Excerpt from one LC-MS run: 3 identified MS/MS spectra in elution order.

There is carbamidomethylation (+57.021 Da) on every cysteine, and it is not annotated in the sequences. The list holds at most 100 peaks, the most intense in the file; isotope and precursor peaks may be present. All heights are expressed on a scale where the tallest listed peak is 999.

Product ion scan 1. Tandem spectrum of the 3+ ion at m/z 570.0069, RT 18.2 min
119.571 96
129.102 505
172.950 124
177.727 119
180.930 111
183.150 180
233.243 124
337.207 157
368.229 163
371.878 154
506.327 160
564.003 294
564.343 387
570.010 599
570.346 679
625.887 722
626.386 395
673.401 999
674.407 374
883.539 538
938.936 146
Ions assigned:
673.401 → y(6)
337.207 → y(6)++
883.539 → y(8)
506.327 → y(9)++
625.887 → y(12)++
564.003 → parent-H2O+++
564.343 → parent-NH3+++
570.010 → parent+++
368.229 → int(KPAA)
570.346 → parent+++ isotope
626.386 → y(12)++ isotope
674.407 → y(6) isotope
Putative peptide: ESLKPAAKPLPSKSVR - 90%
PTMs: none; Molecular formula: C76H134N22O22; Calculated mass: 1707.0043 Da; Protein: Microtubule-associated protein 1B (MAP1B, P46821); Species: Homo sapiens; Order not fixed by the main ion series: E1-K4, P5-A7, P9-L10, P11-R16

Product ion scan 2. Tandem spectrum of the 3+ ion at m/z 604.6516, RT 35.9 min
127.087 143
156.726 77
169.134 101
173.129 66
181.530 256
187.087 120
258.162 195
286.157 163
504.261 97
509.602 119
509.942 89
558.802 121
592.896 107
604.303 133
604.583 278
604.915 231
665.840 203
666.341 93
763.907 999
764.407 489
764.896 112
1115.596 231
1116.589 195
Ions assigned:
504.261 → y(5)
1115.596 → y(11)
665.840 → y(13)++
763.907 → y(15)++
286.157 → b(2)
258.162 → a(2)
666.341 → y(13)++ isotope
764.407 → y(15)++ isotope
Putative peptide: VWPVNTPGKSLESQGGR - 90%
PTMs: none; Molecular formula: C79H126N24O25; Calculated mass: 1810.9326 Da; Protein: CWF19-like protein 2 (CWF19L2, Q2TBE0); Species: Homo sapiens; Order not fixed by the main ion series: V1-W2, P3-V4, N5-T6, P7-E12, S13-R17

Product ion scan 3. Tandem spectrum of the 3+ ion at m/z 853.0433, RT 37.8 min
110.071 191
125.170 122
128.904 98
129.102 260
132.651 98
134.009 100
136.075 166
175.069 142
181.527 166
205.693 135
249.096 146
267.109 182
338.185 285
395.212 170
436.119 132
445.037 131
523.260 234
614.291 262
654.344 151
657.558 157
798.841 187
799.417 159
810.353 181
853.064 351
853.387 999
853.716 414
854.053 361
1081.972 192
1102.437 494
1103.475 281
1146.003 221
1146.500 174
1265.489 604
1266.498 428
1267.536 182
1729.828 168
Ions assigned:
338.185 → y(2)
614.291 → y(4)
1102.437 → y(8)
1265.489 → y(9)
1081.972 → y(16)++
1146.003 → y(17)++
267.109 → b(2)
395.212 → b(3)
523.260 → b(4)
799.417 → b(6)
249.096 → b(2)-H2O
110.071 → Imm-H
136.075 → Imm-Y
1146.500 → y(17)++ isotope
1266.498 → y(9) isotope
Putative peptide: (+42.01)-SHKQIYYSDKYDDEEFEYR - 90%
PTMs: acetylation on the N-terminus; Molecular formula: C115H157N27O40; Calculated mass: 2556.1081 Da; Protein: Cyclin-dependent kinases regulatory subunit 1 (CKS1B, P61024); Species: Homo sapiens; Order not fixed by the main ion series: S1-H2, I5-Y6, Y7-K10, D12-E15, F16-E17, Y18-R19

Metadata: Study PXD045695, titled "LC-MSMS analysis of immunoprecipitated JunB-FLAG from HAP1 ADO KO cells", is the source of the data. Organism(s): Homo sapiens. Experimental condition: strain: HAP1; material: cells; genotype: ADO knockout, transfected with JUNB-FLAG plasmid; health: chronic myelogenous leukemia derived cell line; treatment: non-targeting control siRNA; dose: 25 nM siRNA; medium: IMDM; extract: JUNB-FLAG immunoprecipitation (Flag-Trap), Arg-C digest. These are HCD spectra acquired on Orbitrap Eclipse.